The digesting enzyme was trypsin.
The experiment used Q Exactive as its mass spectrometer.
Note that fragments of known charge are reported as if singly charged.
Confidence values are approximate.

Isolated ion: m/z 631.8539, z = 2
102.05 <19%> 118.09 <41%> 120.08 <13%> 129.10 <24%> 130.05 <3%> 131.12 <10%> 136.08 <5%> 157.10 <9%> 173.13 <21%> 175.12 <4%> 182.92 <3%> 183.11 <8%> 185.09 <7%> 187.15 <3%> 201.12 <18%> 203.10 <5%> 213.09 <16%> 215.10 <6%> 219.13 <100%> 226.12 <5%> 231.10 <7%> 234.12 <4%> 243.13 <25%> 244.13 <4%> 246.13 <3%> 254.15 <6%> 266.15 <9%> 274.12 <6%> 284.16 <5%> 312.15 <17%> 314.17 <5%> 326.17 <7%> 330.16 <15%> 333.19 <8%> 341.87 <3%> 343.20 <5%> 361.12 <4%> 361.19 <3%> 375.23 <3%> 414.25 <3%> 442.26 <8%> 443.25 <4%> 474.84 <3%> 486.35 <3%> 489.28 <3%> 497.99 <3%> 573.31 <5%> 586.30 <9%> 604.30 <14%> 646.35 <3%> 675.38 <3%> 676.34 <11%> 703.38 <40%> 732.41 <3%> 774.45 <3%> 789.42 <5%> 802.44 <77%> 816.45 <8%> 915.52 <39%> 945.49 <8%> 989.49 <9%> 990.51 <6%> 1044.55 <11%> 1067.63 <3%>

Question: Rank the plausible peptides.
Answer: VGGFKDVVLETV
ID confidence: confident
Other possibilities: none found

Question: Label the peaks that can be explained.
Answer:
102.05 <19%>[imm(E)] 118.09 <41%>[y1] 120.08 <13%>[imm(F)] 129.10 <24%>[a2] 130.05 <3%>[unassigned] 131.12 <10%>[unassigned] 136.08 <5%>[unassigned] 157.10 <9%>[b2] 173.13 <21%>[unassigned] 175.12 <4%>[unassigned] 182.92 <3%>[unassigned] 183.11 <8%>[unassigned] 185.09 <7%>[unassigned] 187.15 <3%>[unassigned] 201.12 <18%>[y2-H2O] 203.10 <5%>[internal ET-CO] 213.09 <16%>[internal ET-H2O] 215.10 <6%>[internal DV] 219.13 <100%>[y2] 226.12 <5%>[unassigned] 231.10 <7%>[internal ET] 234.12 <4%>[unassigned] 243.13 <25%>[internal LE] 244.13 <4%>[internal KD] 246.13 <3%>[unassigned] 254.15 <6%>[unassigned] 266.15 <9%>[unassigned] 274.12 <6%>[unassigned] 284.16 <5%>[unassigned] 312.15 <17%>[unassigned] 314.17 <5%>[internal DVV] 326.17 <7%>[unassigned] 330.16 <15%>[y3-H2O] 333.19 <8%>[a4] 341.87 <3%>[unassigned] 343.20 <5%>[internal KDV] 361.12 <4%>[unassigned] 361.19 <3%>[b4] 375.23 <3%>[unassigned] 414.25 <3%>[unassigned] 442.26 <8%>[internal KDVV] 443.25 <4%>[y4-H2O] 474.84 <3%>[unassigned] 486.35 <3%>[unassigned] 489.28 <3%>[b5] 497.99 <3%>[unassigned] 573.31 <5%>[b11 2+] 586.30 <9%>[b6-H2O] 604.30 <14%>[b6] 646.35 <3%>[unassigned] 675.38 <3%>[a7] 676.34 <11%>[unassigned] 703.38 <40%>[b7] 732.41 <3%>[unassigned] 774.45 <3%>[a8] 789.42 <5%>[unassigned] 802.44 <77%>[b8] 816.45 <8%>[unassigned] 915.52 <39%>[b9] 945.49 <8%>[unassigned] 989.49 <9%>[unassigned] 990.51 <6%>[unassigned] 1044.55 <11%>[b10] 1067.63 <3%>[unassigned]

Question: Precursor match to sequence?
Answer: The calculated m/z equals 631.8532; accordingly, the error equals +1.1 ppm.